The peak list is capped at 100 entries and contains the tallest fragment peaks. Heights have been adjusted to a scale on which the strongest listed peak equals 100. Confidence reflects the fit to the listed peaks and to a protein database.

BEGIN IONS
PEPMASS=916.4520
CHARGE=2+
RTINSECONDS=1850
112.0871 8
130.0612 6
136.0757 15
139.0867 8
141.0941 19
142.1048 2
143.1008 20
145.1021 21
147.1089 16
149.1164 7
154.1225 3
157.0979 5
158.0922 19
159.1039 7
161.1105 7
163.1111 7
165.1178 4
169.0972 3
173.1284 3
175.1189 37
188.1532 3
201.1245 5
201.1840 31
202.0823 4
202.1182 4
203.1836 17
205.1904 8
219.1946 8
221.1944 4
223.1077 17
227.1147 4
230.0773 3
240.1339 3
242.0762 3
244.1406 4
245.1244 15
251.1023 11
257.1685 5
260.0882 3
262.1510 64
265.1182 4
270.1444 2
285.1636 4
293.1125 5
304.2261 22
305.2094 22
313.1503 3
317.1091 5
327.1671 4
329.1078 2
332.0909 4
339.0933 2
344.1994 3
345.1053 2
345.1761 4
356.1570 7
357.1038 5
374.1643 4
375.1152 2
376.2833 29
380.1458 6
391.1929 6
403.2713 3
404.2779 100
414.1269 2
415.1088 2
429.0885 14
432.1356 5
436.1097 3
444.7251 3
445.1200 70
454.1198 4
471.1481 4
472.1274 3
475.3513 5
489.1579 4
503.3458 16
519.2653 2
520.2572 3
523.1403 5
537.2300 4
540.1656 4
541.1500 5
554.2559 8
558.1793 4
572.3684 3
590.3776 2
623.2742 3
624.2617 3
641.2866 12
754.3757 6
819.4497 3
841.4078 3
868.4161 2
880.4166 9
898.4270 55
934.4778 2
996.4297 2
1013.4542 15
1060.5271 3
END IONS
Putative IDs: {"[iTRAQ8plex]-VVSNDDGSISYESR": "confident, 99%"}
Monoisotopic mass: 1830.8902 Da
Precursor error: -0.4 ppm
Cleavages seen: 12 of 13
Protein: Protein strawberry notch homolog 1 (Sbno1, Q5BJL5)
Order taken from the database: N4-D5
Matched peaks: 175.12 y1+, 262.15 y2+, 391.19 y3+, 554.26 y4+, 641.29 y5+, 754.38 y6+, 841.41 y7+, 898.43 y8+, 1013.45 y9+, 404.28 b1+, 503.35 b2+, 590.38 b3+, 819.45 b5+, 934.48 b6+, 158.09 y1-NH3+, 244.14 y2-H2O+, 245.12 y2-NH3+, 374.16 y3-NH3+, 537.23 y4-NH3+, 623.27 y5-H2O+, 624.26 y5-NH3+, 880.42 y8-H2O+, 996.43 y9-NH3+, 572.37 b3-H2O+, 1060.53 b8-H2O+, 376.28 a1+, 475.35 a2+, 173.13 int SI-CO, 201.12 int SI, 202.08 int SN, 223.11 int SY-CO, 230.08 int ND, 242.08 int DGS-H2O, 251.10 int SY, 260.09 int DGS, 265.12 int YE-CO, 293.11 int YE, 317.11 int SND, 345.11 int NDD, 345.18 int GSIS, 375.12 int DDGS, 380.15 int SYE, 432.14 int SNDD, 112.09 immonium R-NH3, 136.08 immonium Y, 305.21 whole tag

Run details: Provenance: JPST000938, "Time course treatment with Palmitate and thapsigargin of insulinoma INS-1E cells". Sample species: Rattus rattus. The protease here was trypsin. Acquisition: HCD on LTQ Orbitrap Velos.